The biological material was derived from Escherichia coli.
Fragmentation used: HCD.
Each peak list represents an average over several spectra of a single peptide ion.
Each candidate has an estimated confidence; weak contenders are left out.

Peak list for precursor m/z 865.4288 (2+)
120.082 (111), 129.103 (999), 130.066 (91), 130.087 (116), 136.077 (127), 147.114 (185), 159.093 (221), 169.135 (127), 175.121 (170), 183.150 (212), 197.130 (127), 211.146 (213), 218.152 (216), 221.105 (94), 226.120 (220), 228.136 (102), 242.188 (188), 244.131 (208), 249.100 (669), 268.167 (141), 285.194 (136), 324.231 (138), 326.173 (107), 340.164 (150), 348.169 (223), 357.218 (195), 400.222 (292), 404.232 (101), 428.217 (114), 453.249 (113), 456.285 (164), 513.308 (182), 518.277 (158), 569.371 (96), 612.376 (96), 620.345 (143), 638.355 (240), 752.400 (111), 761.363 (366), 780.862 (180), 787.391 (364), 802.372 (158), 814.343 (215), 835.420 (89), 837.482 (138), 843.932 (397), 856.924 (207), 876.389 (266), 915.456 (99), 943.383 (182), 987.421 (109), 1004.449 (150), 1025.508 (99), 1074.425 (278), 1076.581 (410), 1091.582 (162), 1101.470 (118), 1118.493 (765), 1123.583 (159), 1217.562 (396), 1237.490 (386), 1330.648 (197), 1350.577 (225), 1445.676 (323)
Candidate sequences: {"[+43.0058]-LKDLVNQDGGENWAK": "favoured", "LK[+43.0058]DLVNQDGGENWAK": "outside chance"}
Protein's organism: Escherichia coli
Fragment assignments under the best match: 129.103 [a1], 1118.493 [y10], 1217.562 [y11], 761.363 [y7], 787.391 [y14 2+], 1445.676 [y13], 400.222 [b3], 876.389 [y8], 159.093 [immonium W], 218.152 [y2], 244.131 [int KD], 856.924 [prec-NH3 2+], 1330.648 [y12], 357.218 [int KDL], 147.114 [y1], 513.308 [b4], 456.285 [int KDLV], 518.277 [y4], 1004.449 [y9], 268.167 [b2-NH3], 285.194 [b2], 1101.470 [y10-NH3], 130.087 [y1-NH3], 987.421 [y9-NH3], 404.232 [y3], 612.376 [b5]